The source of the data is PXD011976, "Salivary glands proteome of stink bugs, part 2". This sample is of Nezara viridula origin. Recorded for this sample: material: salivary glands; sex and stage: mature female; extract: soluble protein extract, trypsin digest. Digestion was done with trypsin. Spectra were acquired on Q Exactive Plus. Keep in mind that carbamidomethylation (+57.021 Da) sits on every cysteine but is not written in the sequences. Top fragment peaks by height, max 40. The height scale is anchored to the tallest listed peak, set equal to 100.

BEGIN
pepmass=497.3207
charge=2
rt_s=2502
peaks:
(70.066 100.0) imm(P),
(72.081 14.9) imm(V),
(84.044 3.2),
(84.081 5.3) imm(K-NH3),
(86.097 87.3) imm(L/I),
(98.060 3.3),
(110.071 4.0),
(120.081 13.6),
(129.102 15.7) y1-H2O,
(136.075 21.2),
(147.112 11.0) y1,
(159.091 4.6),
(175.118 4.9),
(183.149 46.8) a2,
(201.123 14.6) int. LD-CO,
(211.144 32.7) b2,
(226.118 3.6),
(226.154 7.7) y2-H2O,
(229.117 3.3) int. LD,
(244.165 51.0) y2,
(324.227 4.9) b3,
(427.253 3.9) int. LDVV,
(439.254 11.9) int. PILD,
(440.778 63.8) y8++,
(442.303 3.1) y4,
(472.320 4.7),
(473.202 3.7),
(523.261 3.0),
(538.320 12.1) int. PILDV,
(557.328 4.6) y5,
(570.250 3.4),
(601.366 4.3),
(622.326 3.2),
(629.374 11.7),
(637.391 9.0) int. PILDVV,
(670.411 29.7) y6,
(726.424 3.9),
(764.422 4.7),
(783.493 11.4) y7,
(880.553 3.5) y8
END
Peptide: IPILDVVPK
How sure: 0.99
Modifications: none | Calculated monoisotopic mass: 992.6270 Da | Matched intensity: 84% | Cleavages seen: 7 of 8 | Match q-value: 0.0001 | Protein match: Fructose-1,6-bisphosphatase isozyme 2 (NEZAVI_LOCUS15493, A0A9P0MZ91) | Location: 302-310 | Organism: Nezara viridula | Neutral mass: 992.627 Da
Likely co-fragmented peptide: DPYPPPPPPPFLR, 3+, precursor 497.27. Ions: y1 175.118, b4 473.202, b5 570.250, y5 629.374, y6 726.424